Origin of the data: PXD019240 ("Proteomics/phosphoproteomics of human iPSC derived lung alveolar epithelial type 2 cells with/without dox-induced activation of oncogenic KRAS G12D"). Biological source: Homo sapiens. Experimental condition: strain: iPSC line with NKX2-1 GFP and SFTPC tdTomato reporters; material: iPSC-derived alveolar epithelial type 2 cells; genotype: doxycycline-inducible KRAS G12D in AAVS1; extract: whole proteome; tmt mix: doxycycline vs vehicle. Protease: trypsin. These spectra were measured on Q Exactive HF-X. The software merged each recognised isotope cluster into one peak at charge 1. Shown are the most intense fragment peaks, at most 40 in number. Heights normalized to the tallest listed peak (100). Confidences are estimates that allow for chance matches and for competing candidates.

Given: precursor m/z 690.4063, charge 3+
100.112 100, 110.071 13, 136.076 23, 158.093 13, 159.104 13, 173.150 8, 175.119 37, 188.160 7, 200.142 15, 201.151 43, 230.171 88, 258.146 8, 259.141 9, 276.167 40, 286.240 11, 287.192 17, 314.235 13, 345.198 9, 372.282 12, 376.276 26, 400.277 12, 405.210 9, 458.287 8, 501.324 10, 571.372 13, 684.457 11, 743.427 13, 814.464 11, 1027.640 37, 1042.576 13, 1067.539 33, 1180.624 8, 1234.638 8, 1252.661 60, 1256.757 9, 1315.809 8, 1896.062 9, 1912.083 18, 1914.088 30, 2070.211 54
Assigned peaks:
| m/z | ion |
|---|---|
| 136.076 | imm(Y) |
| 230.171 | whole tag |
| 287.192 | b1 |
| 372.282 | a2 |
| 376.276 | y1 |
| 400.277 | b2 |
| 501.324 | b3 |
| 743.427 | b5 |
| 814.464 | b6 |
| 1027.640 | y4 |
| 1042.576 | b8 |
Peptide: [+229.1629]-GITQNALDYMK[+229.1629]K[+229.1629] [firm, 99%]
Mods: a TMT 6/10/11-plex tag on the N-terminus, a TMT 6/10/11-plex tag on K11 and a TMT 6/10/11-plex tag on K12
Molecular formula: C84[13C]12H160N19[15N]3O25S
Monoisotopic mass: 2068.1959 Da
Backbone bonds with an ion: 7 of 11
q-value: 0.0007
Protein: E3 ubiquitin-protein ligase UBR4 (UBR4, Q5T4S7)
Location: 4686-4697
Protein's organism: Homo sapiens
Observed mass: 2068.197 Da